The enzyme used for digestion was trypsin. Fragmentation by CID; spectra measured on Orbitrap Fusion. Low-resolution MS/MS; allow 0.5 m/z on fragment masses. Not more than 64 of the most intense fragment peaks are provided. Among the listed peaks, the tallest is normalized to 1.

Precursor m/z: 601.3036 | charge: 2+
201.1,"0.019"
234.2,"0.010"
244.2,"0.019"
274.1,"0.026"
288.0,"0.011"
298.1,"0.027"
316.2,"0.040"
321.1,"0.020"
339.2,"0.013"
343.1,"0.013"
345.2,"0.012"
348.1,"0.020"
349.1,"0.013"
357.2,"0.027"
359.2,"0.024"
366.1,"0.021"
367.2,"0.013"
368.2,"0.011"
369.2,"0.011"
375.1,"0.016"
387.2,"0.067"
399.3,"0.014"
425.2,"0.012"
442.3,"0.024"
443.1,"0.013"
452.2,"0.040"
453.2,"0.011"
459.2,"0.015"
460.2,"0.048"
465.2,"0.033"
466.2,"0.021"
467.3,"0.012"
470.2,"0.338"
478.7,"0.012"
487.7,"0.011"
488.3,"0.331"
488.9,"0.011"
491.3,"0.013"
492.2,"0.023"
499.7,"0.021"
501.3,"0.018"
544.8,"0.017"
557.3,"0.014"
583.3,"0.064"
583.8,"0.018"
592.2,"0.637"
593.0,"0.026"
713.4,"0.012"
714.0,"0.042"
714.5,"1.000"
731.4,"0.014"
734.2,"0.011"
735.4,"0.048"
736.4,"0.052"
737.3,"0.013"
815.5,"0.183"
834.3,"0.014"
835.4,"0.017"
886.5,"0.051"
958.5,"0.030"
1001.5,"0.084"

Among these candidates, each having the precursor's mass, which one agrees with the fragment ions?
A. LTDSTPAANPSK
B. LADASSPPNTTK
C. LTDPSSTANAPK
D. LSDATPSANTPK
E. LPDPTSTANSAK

D, LSDATPSANTPK. b and y ions that find a matching peak: 3 for A, 2 for B, 3 for C, 14 for D and 2 for E.

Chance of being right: 0.99
What each peak is:
298.1 b3-H2O
316.2 b3
359.2 a4
387.2 b4
442.3 y4-NH3
460.2 a5
470.2 b5-H2O
488.3 b5
492.2 y10-H2O++
592.2 precursor-H2O++
714.5 y7
815.5 y8
886.5 y9
958.5 b10
1001.5 y10